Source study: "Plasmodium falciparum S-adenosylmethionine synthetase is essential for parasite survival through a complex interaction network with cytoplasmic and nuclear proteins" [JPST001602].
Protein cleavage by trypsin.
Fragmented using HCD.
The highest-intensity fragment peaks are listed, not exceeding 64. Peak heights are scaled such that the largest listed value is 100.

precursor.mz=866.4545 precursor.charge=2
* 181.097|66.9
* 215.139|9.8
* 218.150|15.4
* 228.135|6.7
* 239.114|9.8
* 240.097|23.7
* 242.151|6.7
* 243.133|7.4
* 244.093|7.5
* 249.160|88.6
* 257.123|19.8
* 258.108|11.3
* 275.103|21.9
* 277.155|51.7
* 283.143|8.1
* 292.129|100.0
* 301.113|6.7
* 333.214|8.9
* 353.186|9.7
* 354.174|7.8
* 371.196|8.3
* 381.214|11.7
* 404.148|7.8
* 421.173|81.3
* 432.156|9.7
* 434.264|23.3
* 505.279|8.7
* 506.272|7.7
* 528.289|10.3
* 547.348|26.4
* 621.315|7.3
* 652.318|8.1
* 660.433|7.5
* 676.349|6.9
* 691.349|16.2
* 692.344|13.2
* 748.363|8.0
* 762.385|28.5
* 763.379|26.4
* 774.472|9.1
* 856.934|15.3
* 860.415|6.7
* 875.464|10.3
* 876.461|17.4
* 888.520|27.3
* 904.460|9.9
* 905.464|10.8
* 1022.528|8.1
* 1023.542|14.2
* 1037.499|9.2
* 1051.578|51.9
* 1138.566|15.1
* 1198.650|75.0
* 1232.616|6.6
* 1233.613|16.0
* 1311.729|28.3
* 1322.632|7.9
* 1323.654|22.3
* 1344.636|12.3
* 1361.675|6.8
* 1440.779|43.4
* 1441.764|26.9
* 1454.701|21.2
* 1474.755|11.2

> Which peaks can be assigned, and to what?
333.21 [y3 +SVK]; 434.26 [y4 +T]; 547.35 [y5 +L]; 660.43 [y6 +I]; 774.47 [y7 +N]; 888.52 [y8 +N]; 1051.58 [y9 +Y]; 1198.65 [y10 +F]; 1311.73 [y11 +I]; 1440.78 [y12 +E]; 292.13 [b2 +YQ]; 421.17 [b3 +E]; 275.10 [b2-NH3]; 404.15 [b3-NH3]; 371.20 [int QEI]

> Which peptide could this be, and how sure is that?
YQEIFYNNILTSVK - confident, 99%
Likely co-fragmented peptide: YIMGQDFIAADNIMK (2+), giving 277.16 [b2]; 505.28 [y4]; 691.35 [y6]; 762.39 [y7]; 875.46 [y8]